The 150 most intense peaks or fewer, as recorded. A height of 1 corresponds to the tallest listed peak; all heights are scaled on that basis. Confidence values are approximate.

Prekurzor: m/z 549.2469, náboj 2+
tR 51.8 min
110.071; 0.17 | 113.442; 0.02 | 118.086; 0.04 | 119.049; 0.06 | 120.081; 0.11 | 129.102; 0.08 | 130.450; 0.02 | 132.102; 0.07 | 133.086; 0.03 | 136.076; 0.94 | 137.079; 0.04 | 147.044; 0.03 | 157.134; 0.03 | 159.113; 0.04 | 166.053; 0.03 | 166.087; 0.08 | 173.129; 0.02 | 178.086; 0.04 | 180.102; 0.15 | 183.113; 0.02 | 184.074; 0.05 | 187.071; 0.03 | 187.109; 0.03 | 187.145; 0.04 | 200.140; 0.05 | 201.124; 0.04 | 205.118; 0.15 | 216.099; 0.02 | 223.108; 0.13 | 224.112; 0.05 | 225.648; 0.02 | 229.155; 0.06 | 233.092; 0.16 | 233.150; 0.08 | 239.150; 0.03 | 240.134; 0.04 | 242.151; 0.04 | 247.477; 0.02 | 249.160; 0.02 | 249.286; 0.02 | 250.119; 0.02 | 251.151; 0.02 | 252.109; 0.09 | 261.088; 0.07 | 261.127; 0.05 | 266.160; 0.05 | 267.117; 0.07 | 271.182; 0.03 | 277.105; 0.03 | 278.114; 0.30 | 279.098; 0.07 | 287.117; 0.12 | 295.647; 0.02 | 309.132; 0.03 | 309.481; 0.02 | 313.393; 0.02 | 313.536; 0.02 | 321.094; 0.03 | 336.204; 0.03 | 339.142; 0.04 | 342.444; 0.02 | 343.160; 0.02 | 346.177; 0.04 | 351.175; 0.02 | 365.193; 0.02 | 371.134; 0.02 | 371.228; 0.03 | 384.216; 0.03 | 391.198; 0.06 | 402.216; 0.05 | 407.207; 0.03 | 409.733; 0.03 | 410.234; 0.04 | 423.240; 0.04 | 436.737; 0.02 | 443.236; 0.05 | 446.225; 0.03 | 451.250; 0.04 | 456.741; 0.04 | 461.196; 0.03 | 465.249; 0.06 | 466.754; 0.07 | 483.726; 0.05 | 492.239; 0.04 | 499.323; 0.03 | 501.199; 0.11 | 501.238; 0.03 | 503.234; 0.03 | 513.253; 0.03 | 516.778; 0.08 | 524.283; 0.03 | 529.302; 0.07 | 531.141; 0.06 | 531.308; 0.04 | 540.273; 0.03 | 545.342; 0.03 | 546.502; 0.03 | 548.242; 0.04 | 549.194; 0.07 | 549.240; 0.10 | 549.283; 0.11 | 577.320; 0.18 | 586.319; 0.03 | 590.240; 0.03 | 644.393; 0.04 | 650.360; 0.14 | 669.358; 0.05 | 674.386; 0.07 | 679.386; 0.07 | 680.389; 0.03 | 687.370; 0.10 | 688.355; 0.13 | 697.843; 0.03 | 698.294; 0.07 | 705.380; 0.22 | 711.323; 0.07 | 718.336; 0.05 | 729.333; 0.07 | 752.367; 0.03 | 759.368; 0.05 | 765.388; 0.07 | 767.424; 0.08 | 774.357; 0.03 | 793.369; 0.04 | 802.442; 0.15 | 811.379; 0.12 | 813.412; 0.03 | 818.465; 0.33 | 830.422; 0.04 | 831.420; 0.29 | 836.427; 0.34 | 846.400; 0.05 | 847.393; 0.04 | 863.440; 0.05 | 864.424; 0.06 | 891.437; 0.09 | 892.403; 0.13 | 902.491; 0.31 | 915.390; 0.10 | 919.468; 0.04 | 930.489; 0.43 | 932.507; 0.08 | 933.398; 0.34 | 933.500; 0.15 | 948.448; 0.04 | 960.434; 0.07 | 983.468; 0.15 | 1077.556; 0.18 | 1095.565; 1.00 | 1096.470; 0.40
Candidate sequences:
* HNSEVMIHM [0.90]
Mods: none | Molecular formula: C45H72N14O14S2 | Monoisotopic mass: 1096.4794 Da | Matched intensity: 7% | Bond coverage: 6 of 8 | Source protein: Golgi-specific brefeldin A-resistance guanine nucleotide exchange factor 1 (GBF1, Q92538) | Residues: 422-430 | Order not fixed by the main ion series: E4-M6
Peaks accounted for: 287.12 (y2), 759.37 (y6), 846.40 (y7), 960.43 (y8), 252.11 (b2), 339.14 (b3), 698.29 (b6), 811.38 (b7), 948.45 (b8), 793.37 (b7-H2O), 110.07 (imm. H)

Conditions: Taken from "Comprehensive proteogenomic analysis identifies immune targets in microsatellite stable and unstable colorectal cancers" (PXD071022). Sample origin: Homo sapiens. Conditions of this sample: material: primary tumor tissue (colon); clinical group: colorectal adenocarcinoma; extract: HLA class I peptides (W6/32 immunoprecipitation). Which protease was used? None; the peptides were measured undigested. Measured on Orbitrap Ascend.